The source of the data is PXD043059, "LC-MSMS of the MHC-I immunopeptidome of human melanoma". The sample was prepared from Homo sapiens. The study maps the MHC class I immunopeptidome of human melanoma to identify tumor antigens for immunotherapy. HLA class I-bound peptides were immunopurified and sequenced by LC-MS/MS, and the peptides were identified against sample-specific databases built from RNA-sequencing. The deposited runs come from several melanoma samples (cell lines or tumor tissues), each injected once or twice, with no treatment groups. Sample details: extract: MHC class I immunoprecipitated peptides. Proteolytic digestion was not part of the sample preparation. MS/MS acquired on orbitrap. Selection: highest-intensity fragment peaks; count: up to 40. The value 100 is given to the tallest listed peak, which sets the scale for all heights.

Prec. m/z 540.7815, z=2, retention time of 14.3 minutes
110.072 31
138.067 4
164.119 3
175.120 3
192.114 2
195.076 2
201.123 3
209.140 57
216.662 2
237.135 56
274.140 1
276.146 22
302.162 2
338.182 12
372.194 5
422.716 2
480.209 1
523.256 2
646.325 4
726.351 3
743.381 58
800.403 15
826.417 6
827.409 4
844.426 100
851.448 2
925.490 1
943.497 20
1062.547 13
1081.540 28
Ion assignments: y1 +R = 175.120, y6 = 646.325, y7 +P = 743.381, y7++ = 372.194, y8 +T = 844.426, y8++ = 422.716, y9 +V = 943.497, b2 +HV = 237.135, b3 +T = 338.182, y7-NH3 = 726.351, y8-H2O = 826.417, y8-NH3 = 827.409, y9-H2O = 925.490, a2 = 209.140, int(VT) = 201.123, imm. H = 110.072
Possible sequences:
  HVTPGSAQQR | secure, 99%
Modified residues: none; Precursor error: +1.1 ppm; Bond coverage: 5 of 9; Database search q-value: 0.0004; From protein: Bcl-2-like protein 2 (BCL2L2, Q92843); Position in protein: 69-78; Neutral mass: 1079.548 Da; Order not shown by the fragments: G5-Q9